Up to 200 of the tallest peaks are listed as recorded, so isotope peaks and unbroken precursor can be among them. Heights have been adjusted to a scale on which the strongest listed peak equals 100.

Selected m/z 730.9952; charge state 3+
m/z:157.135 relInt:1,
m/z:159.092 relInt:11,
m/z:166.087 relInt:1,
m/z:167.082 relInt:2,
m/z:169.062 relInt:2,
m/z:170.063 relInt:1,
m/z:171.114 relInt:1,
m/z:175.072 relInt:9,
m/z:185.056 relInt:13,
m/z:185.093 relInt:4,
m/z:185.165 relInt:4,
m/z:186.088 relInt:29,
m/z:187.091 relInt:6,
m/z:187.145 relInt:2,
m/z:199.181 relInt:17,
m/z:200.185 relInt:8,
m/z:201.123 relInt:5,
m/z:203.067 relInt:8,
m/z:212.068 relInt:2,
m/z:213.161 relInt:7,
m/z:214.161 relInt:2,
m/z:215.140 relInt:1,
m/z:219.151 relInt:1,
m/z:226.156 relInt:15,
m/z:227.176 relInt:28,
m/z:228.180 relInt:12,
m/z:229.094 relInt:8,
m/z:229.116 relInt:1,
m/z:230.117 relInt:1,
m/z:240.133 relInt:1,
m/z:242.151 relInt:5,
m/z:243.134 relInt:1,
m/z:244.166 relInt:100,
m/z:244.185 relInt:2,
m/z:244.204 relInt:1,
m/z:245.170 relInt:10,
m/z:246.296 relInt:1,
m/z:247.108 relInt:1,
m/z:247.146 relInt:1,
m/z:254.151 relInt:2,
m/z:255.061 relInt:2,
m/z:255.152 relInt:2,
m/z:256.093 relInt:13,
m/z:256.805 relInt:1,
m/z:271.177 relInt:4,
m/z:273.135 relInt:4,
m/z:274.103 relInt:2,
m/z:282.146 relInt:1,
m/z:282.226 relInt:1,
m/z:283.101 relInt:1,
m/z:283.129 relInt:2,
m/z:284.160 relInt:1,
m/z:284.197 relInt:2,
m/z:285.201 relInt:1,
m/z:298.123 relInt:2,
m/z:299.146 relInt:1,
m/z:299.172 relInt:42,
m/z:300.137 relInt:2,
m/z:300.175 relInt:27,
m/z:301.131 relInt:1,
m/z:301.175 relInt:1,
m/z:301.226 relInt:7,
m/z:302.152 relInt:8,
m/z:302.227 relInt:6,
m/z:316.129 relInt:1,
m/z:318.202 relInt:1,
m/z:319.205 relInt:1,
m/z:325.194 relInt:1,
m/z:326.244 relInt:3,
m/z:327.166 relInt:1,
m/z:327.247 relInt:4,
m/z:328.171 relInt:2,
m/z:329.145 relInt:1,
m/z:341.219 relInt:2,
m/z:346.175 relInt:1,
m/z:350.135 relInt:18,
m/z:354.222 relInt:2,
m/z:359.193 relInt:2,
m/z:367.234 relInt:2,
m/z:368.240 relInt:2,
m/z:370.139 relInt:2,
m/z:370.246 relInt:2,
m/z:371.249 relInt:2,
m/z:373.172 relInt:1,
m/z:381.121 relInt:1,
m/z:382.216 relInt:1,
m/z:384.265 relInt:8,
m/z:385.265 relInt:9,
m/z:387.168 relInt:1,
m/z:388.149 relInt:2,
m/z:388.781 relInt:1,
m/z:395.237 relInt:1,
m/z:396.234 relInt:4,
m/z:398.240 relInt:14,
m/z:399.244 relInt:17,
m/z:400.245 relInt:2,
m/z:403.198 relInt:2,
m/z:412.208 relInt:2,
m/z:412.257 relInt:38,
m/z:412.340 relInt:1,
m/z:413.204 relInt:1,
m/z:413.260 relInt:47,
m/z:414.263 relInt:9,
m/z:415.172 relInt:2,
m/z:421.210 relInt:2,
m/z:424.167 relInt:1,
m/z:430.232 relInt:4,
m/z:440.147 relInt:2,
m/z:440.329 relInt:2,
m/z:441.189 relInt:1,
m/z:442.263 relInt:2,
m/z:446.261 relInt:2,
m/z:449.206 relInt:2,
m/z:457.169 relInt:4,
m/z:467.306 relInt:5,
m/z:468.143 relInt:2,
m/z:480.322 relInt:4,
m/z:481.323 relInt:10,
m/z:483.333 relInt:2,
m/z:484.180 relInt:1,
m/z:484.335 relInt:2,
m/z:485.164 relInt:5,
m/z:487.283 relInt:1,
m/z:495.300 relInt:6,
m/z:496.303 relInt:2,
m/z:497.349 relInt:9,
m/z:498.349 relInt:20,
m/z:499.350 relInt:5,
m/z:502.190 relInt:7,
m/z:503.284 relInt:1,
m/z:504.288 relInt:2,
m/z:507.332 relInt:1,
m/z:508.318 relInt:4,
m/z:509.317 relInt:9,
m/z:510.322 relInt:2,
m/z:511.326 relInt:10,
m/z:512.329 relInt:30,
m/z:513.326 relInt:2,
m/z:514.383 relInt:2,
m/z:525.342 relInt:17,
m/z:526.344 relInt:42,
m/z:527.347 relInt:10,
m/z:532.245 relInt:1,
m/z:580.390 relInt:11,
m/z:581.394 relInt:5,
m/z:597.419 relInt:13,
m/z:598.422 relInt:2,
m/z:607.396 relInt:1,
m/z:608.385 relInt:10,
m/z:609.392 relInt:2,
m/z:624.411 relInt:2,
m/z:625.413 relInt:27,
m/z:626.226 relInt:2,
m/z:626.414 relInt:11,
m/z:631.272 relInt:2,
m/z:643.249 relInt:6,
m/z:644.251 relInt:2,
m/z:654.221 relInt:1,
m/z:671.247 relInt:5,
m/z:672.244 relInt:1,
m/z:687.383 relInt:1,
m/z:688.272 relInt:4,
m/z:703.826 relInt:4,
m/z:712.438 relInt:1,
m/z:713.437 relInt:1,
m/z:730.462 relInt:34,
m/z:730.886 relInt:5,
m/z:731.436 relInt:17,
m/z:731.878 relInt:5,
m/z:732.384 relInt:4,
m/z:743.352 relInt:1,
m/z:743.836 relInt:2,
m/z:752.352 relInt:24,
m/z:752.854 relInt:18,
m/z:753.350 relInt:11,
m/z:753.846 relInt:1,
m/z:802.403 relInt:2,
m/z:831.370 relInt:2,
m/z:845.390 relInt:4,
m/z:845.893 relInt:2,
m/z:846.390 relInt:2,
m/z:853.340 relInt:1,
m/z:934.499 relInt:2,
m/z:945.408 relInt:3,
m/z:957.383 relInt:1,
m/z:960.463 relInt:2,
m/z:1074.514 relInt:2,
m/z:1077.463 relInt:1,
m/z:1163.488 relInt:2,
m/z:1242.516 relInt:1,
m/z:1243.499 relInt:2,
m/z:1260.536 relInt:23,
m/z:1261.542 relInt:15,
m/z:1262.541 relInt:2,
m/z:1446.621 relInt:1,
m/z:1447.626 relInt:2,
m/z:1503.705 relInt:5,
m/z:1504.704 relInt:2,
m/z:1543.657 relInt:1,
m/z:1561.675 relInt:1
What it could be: {"DSANNWPSMNGGSAWEKDPK": 0.90}
Error: +9.2 ppm
Matched intensity: 25%
Backbone bonds with an ion: 11 of 19
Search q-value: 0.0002
Source protein: Glycosyl hydrolase family 13 catalytic domain-containing protein (NEMVEDRAFT_v1g122234, A7SL23)
Position in protein: 93-112
Ion assignments: 159.092 = imm(W), 175.072 = a2, 185.056 = b2-H2O, 203.067 = b2, 226.156 = y2-H2O, 229.094 = NGG internal, 244.166 = y2, 245.170 = y2 iso1, 256.093 = b3-H2O, 274.103 = b3, 359.193 = y3, 370.139 = b4-H2O, 373.172 = EKD internal, 387.168 = AWE internal, 388.149 = b4, 415.172 = NNW internal, 484.180 = b5-H2O, 485.164 = b5-NH3, 487.283 = y4, 502.190 = b5, 671.247 = b6-NH3, 672.244 = b6-NH3 iso1, 688.272 = b6, 703.826 = y13++, 743.352 = y14-H2O++, 743.836 = y14-NH3++, 752.352 = y14++, 752.854 = y14++ iso1, 753.350 = y14++ iso2, 753.846 = y14++ iso3, 802.403 = y6, 845.390 = y15++, 845.893 = y15++ iso1, 846.390 = y15++ iso2, 1074.514 = y10, 1503.705 = y14, 1504.704 = y14 iso1

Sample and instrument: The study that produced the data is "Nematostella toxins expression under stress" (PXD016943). The sample derives from Nematostella vectensis. The study asks how abiotic stress affects venom (toxin) production in the sea anemone Nematostella vectensis from populations along a latitudinal cline. For proteomics, female polyps from a Massachusetts and a North Carolina population were exposed to a combined stress (heat, salinity, UV) or kept at control conditions, and their proteomes were compared by label-free quantification, with control and stress samples run in pairs and technical triplicates. Protease: trypsin. The fragmentation method was HCD, and the measurements were made on Q Exactive.